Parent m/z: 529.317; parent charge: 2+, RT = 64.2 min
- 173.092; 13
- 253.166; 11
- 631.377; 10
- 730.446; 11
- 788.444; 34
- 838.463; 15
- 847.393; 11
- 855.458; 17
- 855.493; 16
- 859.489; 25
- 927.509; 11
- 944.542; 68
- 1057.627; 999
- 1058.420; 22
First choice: IRAAWTRAL (prob. 90%)
Modifications: none
Chemical formula: C48H80N16O11
Calculated monoisotopic mass: 1056.6192 Da
Intensity explained: 91%
From protein: Nidogen-1 (NID1, P14543)
Species: Homo sapiens
Neutral mass: 1056.619 Da
Fragment ions:
253.17 → b(2)-NH3
788.44 → y(7)
838.46 → b(7)-NH3
855.49 → b(7)
927.51 → y(8)-NH3
944.54 → y(8)
1057.63 → p

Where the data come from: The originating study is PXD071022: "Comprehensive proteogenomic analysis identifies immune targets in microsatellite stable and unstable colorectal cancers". The analysed material came from Homo sapiens. Experimental condition: material: primary tumor tissue (colon); clinical group: colorectal adenocarcinoma; extract: HLA class I peptides (W6/32 immunoprecipitation). Prep note: protease digestion skipped. The instrument in this experiment was Orbitrap Ascend.